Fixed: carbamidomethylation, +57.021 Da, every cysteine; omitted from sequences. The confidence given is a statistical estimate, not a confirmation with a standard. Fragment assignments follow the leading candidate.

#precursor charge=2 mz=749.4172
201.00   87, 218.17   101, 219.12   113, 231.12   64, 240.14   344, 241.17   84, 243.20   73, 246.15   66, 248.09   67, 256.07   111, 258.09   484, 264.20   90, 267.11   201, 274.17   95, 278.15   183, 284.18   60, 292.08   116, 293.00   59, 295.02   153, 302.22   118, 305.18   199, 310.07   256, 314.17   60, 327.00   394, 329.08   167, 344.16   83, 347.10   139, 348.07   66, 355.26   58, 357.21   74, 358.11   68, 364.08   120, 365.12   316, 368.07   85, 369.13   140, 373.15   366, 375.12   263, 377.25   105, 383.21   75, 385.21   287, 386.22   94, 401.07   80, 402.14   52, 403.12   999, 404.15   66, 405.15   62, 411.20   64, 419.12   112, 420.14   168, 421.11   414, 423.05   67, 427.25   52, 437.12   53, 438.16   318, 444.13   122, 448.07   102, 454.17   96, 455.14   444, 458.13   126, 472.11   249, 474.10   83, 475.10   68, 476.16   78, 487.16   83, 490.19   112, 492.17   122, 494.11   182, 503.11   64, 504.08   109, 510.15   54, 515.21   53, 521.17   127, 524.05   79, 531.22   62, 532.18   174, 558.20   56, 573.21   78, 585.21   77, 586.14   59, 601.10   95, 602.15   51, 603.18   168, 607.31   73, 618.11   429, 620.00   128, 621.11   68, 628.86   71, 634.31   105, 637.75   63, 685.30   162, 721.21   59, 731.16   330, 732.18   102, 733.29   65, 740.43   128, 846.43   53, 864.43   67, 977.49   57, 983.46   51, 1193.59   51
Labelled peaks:
m/z 248.09: y2+
m/z 305.18: y3+
m/z 420.14: y4+
m/z 521.17: y5+
m/z 983.46: y9+
m/z 492.17: y9++
m/z 585.21: y11++
m/z 628.86: y12++
m/z 685.30: y13++
m/z 329.08: b3+
m/z 515.21: b5+
m/z 864.43: b8+
m/z 977.49: b9+
m/z 1193.59: b11+
m/z 231.12: y2-NH3+
m/z 403.12: y4-NH3+
m/z 503.11: y5-H2O+
m/z 504.08: y5-NH3+
m/z 383.21: b4-NH3+
m/z 487.16: a5+
m/z 634.31: y6+ or b6-H2O+
m/z 740.43: precursor-H2O++
m/z 404.15: y4-NH3+ isotope
Top candidate: KLSADHLVITN[Deamidated]GTK [very likely]
Mods: deamidation on N11; Intensity explained: 23%; Bonds covered: 9 of 13; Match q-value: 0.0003; Neutral mass: 1496.820 Da; Residues the ladder does not order: A4-D5, H6-V8, T13-K14

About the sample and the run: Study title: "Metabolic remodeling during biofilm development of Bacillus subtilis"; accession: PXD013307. The sample derives from Bacillus subtilis subsp. subtilis NCIB 3610 = ATCC 6051 = DSM 10. Recorded for this sample: strain: NCIB 3610; material: pellicle biofilm cells; time: 28 h. Cleaved with trypsin. The fragmentation method was HCD. Low-resolution MS/MS; allow 0.5 m/z on fragment masses.